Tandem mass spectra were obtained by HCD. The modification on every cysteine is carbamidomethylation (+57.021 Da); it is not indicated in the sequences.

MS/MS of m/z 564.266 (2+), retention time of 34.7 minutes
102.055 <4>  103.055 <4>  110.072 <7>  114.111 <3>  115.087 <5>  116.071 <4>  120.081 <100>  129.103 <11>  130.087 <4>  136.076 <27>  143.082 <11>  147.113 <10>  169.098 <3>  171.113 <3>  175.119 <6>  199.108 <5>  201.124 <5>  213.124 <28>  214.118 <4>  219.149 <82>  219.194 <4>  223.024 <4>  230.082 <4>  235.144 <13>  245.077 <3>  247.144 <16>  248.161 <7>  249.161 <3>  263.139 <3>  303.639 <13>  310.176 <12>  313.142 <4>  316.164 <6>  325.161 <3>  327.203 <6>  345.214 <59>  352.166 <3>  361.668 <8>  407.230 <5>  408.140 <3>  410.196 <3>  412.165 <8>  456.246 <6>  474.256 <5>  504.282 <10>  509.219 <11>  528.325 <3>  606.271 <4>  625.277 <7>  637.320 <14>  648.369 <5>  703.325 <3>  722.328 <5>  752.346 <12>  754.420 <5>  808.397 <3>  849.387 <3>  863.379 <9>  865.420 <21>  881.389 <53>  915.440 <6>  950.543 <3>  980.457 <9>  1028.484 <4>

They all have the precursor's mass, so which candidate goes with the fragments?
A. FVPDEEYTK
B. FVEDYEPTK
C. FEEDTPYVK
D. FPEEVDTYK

B fits best. Matches (b and y ions) = 5 for A, 9 for B, 2 for C and 3 for D.

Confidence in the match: high
Identified fragments:
imm E	102.055
imm F	120.081
y1-18	129.103
y1-17	130.087
imm Y	136.076
y1	147.113
int. PT-28	171.113
int. PT	199.108
a2	219.149
int. ED	245.077
b2	247.144
y2	248.161
y3-18	327.203
y3	345.214
int. EDY	408.140
y4-18	456.246
y4	474.256
y5	637.320
y6	752.346
y7-18	863.379
y7	881.389
y8	980.457